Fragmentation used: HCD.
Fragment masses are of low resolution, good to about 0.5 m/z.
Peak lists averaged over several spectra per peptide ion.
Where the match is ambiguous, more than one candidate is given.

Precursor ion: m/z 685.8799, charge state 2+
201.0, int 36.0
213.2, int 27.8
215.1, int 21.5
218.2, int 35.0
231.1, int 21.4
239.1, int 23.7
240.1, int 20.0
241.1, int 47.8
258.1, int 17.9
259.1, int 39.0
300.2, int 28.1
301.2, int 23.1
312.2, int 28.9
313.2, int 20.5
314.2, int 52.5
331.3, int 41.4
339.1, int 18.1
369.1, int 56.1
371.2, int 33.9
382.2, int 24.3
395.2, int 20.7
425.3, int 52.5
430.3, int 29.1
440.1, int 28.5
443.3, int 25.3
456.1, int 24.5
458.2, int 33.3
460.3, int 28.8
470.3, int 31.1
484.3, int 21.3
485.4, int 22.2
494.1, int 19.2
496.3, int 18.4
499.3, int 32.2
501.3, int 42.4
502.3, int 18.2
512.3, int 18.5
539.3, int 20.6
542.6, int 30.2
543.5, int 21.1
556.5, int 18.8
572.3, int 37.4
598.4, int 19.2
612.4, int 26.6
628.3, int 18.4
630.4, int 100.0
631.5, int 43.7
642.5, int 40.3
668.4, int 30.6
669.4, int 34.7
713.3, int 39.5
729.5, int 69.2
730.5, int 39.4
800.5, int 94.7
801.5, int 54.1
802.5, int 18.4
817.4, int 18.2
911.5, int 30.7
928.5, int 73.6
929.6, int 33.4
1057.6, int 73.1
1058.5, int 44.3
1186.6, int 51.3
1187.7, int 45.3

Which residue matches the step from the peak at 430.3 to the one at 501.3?
Delta = 71.0; match: alanine (A) (residue mass 71.0).

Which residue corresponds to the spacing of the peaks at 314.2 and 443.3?
Spacing 129.1 -> glutamate (E), residue mass 129.0.

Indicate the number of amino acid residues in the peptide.
13 amino acid residues.

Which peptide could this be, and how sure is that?
ALEEQAVEAVLAK
Probability: 99%
Also possible: n/a

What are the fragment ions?
218.2 y2+, 314.2 b3+, 331.3 y3+, 425.3 b4-H2O+, 430.3 y4+, 443.3 b4+, 484.3 y5-NH3+, 501.3 y5+, 502.3 y5+ isotope, 612.4 y6-H2O+, 630.4 y6+, 631.5 y6+ isotope, 642.5 b6+, 729.5 y7+, 730.5 y7+ isotope, 800.5 y8+, 801.5 y8+ isotope, 928.5 y9+, 929.6 y9+ isotope, 1057.6 y10+, 1058.5 y10+ isotope, 1186.6 y11+, 1187.7 y11+ isotope